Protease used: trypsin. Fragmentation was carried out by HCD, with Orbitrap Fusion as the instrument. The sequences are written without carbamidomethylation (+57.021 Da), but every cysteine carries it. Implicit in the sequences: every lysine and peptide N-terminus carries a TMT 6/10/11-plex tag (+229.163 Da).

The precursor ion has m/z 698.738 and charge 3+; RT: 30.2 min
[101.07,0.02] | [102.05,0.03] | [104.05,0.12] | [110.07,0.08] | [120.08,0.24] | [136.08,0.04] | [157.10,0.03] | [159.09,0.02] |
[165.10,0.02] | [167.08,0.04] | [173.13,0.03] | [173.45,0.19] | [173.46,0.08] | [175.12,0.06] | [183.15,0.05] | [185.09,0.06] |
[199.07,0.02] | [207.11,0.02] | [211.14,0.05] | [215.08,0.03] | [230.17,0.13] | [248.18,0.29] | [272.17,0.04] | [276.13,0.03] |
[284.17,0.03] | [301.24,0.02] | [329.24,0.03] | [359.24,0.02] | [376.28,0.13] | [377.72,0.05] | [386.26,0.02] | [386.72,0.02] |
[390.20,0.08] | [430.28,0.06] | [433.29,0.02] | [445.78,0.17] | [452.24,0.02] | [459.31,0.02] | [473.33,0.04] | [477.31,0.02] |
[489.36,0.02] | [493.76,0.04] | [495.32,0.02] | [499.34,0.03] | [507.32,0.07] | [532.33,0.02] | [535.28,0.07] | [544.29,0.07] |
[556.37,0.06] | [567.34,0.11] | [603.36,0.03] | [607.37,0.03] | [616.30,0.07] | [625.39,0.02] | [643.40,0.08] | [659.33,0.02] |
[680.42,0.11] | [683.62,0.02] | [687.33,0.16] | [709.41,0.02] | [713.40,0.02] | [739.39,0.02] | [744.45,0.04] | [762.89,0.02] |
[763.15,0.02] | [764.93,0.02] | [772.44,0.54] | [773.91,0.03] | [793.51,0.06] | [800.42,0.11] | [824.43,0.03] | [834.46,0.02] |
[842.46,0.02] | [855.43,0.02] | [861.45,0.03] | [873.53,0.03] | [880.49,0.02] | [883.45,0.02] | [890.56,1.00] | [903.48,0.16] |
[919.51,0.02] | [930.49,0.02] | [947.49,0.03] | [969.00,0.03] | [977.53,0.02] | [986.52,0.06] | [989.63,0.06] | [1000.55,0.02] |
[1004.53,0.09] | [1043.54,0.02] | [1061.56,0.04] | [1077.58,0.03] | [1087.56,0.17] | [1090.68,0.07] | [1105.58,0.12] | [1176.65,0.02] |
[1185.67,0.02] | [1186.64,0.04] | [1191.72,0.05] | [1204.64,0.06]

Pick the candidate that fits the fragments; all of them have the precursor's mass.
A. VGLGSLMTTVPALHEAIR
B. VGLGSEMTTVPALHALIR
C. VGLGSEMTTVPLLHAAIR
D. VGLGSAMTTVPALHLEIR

C
In terms of matched b and y ions, the counts are 7 for A, 18 for B, 23 for C and 6 for D.

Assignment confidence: 99%
What each peak is: y8 890.56 | b6 772.44 | y8²⁺ 445.78 | b9-H2O 1087.56 | b7 903.48 | whole tag 230.17 | b9 1105.58 | Imm-M 104.05 | y6 680.42 | y5 567.34 | b8 1004.53 | b5 643.40 | Imm-H 110.07 | y10 1090.68 | y7 793.51 | b4 556.37 | y9 989.63 | b10 1204.64 | y1 175.12 | b8-H2O 986.52 | y4 430.28 | int. PL 211.14 | y11 1191.72 | int. PL-CO 183.15 | b10-H2O 1186.64 | a6 744.45 | b1 329.24 | Imm-E 102.05 | y8-NH3 873.53 | y5²⁺ 284.17 | int. PLLHAA 603.36 | b3 499.34 | a9 1077.58 | b5-H2O 625.39 | a10 1176.65 | a1 301.24 | b2 386.26 | y3 359.24 | int. PLLHA 532.33 | y9²⁺ 495.32